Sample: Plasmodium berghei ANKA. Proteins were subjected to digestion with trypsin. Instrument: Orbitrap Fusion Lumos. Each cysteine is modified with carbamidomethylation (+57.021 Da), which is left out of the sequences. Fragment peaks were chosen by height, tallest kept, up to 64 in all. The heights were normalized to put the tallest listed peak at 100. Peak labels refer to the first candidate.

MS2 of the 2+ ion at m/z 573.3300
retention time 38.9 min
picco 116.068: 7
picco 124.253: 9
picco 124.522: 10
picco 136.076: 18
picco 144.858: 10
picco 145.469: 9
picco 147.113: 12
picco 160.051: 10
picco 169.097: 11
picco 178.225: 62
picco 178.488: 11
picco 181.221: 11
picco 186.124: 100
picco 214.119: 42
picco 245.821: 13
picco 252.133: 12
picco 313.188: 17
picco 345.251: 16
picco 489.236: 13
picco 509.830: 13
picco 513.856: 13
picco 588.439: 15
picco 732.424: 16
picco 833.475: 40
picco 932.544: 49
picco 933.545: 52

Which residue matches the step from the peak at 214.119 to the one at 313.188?
Difference 99.069, in line with valine (V) (residue mass 99.068).

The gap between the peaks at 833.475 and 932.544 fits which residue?
The residue mass of valine (V) is 99.068, which matches the gap of 99.069.

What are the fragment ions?
147.11: y1+
345.25: y3+
732.42: y7+
833.48: y8+
932.54: y9+
214.12: b2+
313.19: b3+
186.12: a2+
933.55: y9+ M+1

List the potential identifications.
1. NVVTSNSVVVK (near certain)